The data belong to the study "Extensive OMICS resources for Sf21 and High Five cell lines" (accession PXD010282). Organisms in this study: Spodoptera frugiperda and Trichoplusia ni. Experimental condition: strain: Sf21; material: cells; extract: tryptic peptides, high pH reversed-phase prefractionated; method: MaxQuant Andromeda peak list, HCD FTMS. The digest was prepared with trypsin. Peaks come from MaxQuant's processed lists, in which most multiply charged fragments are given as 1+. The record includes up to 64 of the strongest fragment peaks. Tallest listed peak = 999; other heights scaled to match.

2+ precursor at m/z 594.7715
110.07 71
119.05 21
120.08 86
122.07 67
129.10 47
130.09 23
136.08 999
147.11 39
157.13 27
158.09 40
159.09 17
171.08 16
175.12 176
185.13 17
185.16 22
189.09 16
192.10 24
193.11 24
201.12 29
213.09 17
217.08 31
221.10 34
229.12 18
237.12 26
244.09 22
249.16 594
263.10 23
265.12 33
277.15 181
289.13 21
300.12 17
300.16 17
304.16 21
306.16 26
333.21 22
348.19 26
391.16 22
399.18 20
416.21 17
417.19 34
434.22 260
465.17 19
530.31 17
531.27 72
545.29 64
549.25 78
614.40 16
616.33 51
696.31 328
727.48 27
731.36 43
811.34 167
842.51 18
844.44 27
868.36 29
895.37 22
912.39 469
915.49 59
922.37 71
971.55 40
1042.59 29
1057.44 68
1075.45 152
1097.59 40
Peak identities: 175.12: y1 +R | 306.16: y2 +M | 434.22: y3 +Q | 549.25: y4 +D | 696.31: y5 +F | 811.34: y6 +D | 912.39: y7 +T | 1075.45: y8 +Y | 277.15: b2 +IY | 158.09: y1-NH3 | 289.13: y2-NH3 | 416.21: y3-H2O | 417.19: y3-NH3 | 895.37: y7-NH3 | 1057.44: y8-H2O | 249.16: a2 | 189.09: internal TD-CO | 217.08: internal TD | 237.12: internal YT-CO | 244.09: internal DQ | 263.10: internal DF | 265.12: internal YT | 391.16: internal FDQ | 120.08: imm F | 136.08: imm Y
Proposed peptides:
#1 IYTDFDQMR (confident, 99%)
Intensity explained: 76%
Cleavages seen: 8 of 8
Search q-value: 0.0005
Protein match: dynamin GTPase (LOC118263432, A0A9R0EG56)
Precursor neutral mass: 1187.528 Da